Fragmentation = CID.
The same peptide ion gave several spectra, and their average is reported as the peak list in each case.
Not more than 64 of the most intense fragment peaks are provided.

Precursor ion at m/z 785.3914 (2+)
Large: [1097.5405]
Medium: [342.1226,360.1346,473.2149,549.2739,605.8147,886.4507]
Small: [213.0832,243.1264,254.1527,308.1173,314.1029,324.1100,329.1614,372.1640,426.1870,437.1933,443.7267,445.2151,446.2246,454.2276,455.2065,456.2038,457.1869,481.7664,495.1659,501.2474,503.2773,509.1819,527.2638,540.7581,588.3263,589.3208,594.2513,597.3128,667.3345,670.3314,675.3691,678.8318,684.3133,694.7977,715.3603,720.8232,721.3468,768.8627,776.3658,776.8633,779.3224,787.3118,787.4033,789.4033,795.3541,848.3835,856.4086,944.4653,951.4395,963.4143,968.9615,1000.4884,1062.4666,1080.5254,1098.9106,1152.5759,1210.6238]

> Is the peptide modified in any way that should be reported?
No reportable modification.

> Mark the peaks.
y6 at 588.3263, y8 +NS at 789.4033, y9 +P at 886.4507, y9²⁺ at 443.7267, y10 +N at 1000.4884, y11 +P at 1097.5405, y11²⁺ at 549.2739, y12 +L at 1210.6238, y12²⁺ at 605.8147, y13²⁺ +E at 670.3314, b3 +ETE at 360.1346, b4 +L at 473.2149, b6 +PN at 684.3133, y11-NH3 at 1080.5254, y11-NH3²⁺ at 540.7581, b2-H2O at 213.0832, b3-H2O at 342.1226, b4-H2O at 455.2065, a4 at 445.2151, precursor-H2O²⁺ at 776.3658, precursor-NH3²⁺ at 776.8633, EL internal at 243.1264, ELPN internal at 454.2276, a4 iso1 at 446.2246, b4-H2O iso1 at 456.2038

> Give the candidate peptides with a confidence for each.
1. ETELPNPNSGIDGVK	99%